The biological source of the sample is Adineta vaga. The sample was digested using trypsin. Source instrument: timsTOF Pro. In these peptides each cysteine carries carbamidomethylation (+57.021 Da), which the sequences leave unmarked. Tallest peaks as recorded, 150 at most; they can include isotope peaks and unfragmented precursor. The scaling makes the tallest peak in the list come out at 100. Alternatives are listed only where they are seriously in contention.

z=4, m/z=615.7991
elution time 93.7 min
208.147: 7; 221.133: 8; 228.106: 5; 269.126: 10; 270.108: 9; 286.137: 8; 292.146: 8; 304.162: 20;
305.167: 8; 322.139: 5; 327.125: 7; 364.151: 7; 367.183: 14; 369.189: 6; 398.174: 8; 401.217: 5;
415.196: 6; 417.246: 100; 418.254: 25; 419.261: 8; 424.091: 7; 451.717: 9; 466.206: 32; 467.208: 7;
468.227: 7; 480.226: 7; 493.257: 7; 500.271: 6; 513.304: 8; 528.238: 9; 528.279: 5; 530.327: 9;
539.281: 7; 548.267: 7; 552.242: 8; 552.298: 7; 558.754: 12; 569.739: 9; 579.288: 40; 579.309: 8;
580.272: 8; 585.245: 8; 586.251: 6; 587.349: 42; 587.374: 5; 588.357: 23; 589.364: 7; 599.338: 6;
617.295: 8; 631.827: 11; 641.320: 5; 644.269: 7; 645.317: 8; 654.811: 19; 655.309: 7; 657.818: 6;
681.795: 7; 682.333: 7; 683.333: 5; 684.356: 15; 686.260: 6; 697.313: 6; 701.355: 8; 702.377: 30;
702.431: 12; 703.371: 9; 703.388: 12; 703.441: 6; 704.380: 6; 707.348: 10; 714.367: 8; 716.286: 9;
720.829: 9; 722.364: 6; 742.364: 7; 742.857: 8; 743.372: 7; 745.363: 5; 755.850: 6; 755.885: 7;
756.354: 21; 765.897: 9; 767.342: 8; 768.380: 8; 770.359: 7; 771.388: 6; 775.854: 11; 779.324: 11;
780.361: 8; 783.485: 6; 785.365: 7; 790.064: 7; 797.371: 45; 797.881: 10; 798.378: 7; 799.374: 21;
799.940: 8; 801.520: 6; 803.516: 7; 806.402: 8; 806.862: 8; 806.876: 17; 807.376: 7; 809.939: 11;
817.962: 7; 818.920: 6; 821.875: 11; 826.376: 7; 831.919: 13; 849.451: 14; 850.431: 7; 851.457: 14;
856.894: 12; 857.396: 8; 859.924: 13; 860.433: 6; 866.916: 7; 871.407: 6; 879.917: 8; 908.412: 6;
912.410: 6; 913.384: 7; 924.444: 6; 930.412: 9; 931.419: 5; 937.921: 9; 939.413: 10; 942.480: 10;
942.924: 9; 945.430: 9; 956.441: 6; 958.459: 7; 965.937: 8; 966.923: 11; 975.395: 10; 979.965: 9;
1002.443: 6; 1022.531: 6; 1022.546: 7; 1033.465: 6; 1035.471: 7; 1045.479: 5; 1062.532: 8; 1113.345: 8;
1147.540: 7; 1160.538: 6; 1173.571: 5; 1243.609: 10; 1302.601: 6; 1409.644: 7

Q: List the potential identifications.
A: DVHNLYGMLQHMATFDGLLER
Confidence: very strong

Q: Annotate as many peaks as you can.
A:
417.25,y3
797.37,b14-H2O++
587.35,y5
579.29,b5
466.21,b4
702.38,y6
588.36,y5 isotope
799.37,b7
304.16,y2
654.81,b11++
684.36,y6-H2O
849.45,y7
859.92,y15++
530.33,y4
930.41,b8
765.90,y13++
305.17,y2 isotope
513.30,y4-NH3
879.92,b15++
645.32,y11++
965.94,b17++
742.36,b6
913.38,b8-NH3
364.15,internal-TFD
467.21,b4 isotope
589.36,y5 2nd isotope
655.31,b11++ isotope
743.37,b6 isotope
860.43,y15++ isotope
912.41,b8-H2O
871.41,b15-NH3++
755.85,b13++
931.42,b8 isotope

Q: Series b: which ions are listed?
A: b4, b5, b6, b7, b8, b11, b13, b15 and b17.